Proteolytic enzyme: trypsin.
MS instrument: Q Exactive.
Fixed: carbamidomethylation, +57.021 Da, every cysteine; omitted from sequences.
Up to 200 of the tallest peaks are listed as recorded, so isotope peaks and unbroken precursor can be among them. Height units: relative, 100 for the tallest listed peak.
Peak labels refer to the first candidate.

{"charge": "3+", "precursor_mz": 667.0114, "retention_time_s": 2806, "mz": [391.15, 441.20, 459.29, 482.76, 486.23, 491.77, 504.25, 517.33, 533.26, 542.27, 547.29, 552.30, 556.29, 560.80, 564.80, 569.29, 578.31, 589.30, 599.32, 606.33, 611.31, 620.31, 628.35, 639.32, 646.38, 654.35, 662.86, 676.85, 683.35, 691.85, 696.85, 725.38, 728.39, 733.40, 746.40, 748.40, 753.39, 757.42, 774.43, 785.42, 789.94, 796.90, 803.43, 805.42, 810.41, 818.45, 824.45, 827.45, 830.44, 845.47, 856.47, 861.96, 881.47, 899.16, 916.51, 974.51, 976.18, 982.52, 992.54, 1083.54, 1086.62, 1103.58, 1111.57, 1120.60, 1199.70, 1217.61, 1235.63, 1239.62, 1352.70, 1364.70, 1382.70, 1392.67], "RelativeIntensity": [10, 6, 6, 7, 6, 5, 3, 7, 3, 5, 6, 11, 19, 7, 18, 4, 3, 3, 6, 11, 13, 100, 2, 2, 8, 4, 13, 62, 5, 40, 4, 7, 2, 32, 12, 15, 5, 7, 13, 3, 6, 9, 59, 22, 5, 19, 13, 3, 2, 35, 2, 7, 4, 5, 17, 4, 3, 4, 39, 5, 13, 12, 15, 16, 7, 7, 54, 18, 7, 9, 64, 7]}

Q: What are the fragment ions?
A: 486.23: b4-H2O; 504.25: b4; 517.33: y4; 552.30: y9-NH3²⁺; 560.80: y9²⁺; 599.32: b5-H2O; 646.38: y5; 683.35: y11-NH3²⁺; 691.85: y11²⁺; 746.40: b6-H2O; 748.40: y12²⁺; 757.42: y6-NH3; 774.43: y6; 796.90: y13-NH3²⁺; 805.42: y13²⁺; 845.47: y7; 861.96: y14²⁺; 992.54: y8; 1103.58: y9-NH3; 1120.60: y9; 1217.61: y10-H2O; 1235.63: y10; 1364.70: y11-H2O; 1382.70: y11

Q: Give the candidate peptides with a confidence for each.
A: EFINIFDQFAQELEKK
Confidence in the match: secure
Competing matches: none
Likely interfering peptide: RLGHNFVGTEQILLGLIGEGTGIAAK/4 at m/z 666.88, with 725.38: b6; 803.43: y9; 824.45: b7; 881.47: b8; 916.51: y10; 982.52: b9; 1086.62: y12; 1111.57: b10; 1199.70: y13; 1239.62: b11; 1352.70: b12